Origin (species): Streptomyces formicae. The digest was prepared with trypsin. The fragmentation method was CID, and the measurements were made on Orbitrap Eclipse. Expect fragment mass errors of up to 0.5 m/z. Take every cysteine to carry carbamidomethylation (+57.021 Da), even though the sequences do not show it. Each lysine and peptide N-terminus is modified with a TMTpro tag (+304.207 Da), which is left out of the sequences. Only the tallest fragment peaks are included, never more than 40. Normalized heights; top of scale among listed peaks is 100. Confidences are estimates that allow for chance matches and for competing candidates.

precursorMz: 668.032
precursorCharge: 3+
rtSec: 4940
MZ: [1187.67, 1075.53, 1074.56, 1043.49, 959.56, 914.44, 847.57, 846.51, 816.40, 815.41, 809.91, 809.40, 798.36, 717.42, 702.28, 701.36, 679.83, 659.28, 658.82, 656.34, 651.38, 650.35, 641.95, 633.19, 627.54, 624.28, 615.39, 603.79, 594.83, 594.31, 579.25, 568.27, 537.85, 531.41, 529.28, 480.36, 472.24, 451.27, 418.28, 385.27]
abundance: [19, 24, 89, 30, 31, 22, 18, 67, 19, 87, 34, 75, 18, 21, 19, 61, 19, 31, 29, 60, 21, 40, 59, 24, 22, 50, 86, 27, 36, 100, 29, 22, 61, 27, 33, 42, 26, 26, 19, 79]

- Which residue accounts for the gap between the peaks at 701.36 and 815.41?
  The residue matching the gap of 114.05 is asparagine (N), residue mass 114.04.

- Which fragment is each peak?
  385.27 [y3], 418.28 [b1], 472.24 [y4], 529.28 [y5], 531.41 [b2], 579.25 [y11^2], 594.31 [b8^2], 679.83 [b10^2], 701.36 [y7], 702.28 [y7+i], 717.42 [b4], 798.36 [y8-NH3], 809.40 [b13^2], 815.41 [y8], 816.40 [y8+i], 846.51 [b5], 847.57 [b5+i], 914.44 [b15^2], 959.56 [b6], 1043.49 [y10], 1074.56 [b7], 1075.53 [b7+i], 1187.67 [b8]

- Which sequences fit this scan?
  LIGEEIDINGDGSPLR, probability 99%

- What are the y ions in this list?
  y3, y4, y5, y7, y8, y10 and y11.